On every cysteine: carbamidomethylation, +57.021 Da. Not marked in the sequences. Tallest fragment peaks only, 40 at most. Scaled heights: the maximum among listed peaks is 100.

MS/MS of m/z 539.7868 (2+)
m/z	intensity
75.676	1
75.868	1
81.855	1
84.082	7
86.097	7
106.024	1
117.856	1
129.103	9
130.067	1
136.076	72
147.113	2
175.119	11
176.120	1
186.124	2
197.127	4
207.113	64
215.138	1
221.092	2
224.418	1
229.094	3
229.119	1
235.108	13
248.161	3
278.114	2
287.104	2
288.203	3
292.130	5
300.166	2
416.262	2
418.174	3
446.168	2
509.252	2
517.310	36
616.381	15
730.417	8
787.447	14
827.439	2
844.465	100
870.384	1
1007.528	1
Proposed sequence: AYGGNVTQLR [very high, 99%]
Modified residues: none
Calculated monoisotopic mass: 1077.5567 Da
Error: +2.2 ppm
Backbone bonds with an ion: 9 of 9
Species: Verticillium dahliae
Residues the ladder does not order: none
Interpreted peaks:
75.676	1	none
75.868	1	none
81.855	1	none
84.082	7	none
86.097	7	immonium L/I
106.024	1	none
117.856	1	none
129.103	9	none
130.067	1	none
136.076	72	immonium Y
147.113	2	none
175.119	11	y_1
176.120	1	none
186.124	2	none
197.127	4	none
207.113	64	a_2
215.138	1	none
221.092	2	internal-YG
224.418	1	none
229.094	3	internal-GGN
229.119	1	none
235.108	13	b_2
248.161	3	none
278.114	2	internal-YGG
287.104	2	none
288.203	3	y_2
292.130	5	b_3
300.166	2	none
416.262	2	y_3
418.174	3	none
446.168	2	b_5-NH3
509.252	2	none
517.310	36	y_4
616.381	15	y_5
730.417	8	y_6
787.447	14	y_7
827.439	2	y_8-NH3
844.465	100	y_8
870.384	1	none
1007.528	1	y_9

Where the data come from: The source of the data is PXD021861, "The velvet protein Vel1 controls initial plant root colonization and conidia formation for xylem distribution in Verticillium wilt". Sample source (organism): Verticillium dahliae JR2. Recorded for this sample: strain: JR2; material: mycelium; medium: potato dextrose medium; time: 72 h growth; extract: GFP-Trap affinity pull-down. Cleavage enzyme: trypsin. Mass spectrometer used: Q Exactive HF. Multiply charged fragments may be listed at their singly charged m/z, since the data were charge-deconvoluted.